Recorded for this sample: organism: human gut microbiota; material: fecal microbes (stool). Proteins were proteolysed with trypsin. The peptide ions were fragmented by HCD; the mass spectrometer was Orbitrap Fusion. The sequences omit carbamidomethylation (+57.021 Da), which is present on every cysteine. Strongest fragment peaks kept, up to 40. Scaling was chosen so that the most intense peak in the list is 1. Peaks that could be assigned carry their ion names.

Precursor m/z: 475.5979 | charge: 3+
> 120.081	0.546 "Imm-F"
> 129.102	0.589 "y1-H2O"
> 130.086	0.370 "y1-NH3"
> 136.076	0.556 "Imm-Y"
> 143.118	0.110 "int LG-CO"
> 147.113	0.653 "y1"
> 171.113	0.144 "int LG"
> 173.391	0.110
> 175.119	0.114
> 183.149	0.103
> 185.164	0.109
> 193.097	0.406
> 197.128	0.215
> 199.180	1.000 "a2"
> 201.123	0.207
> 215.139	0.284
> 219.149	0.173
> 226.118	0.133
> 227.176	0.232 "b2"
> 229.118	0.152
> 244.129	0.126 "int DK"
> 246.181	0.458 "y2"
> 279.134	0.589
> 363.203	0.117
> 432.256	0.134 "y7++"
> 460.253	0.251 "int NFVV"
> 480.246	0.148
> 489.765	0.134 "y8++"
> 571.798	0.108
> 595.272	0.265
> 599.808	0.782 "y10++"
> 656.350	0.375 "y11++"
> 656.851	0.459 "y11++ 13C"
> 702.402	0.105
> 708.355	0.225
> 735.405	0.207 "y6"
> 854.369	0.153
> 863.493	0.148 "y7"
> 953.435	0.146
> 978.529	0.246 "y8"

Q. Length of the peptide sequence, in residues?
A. Length: 12 residues.

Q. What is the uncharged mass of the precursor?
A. M = (m/z − 1.00728) × 3 = 1423.772 Da.

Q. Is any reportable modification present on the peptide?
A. No.

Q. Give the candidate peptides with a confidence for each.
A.
1. ILGYDKENFVVK - 99%

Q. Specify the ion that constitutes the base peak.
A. At m/z 199.180 the ion is a2, which denotes the first 2 residues (IL), charge 1+, minus CO.

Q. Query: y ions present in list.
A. y1, y2, y6, y7, y8, y10 and y11.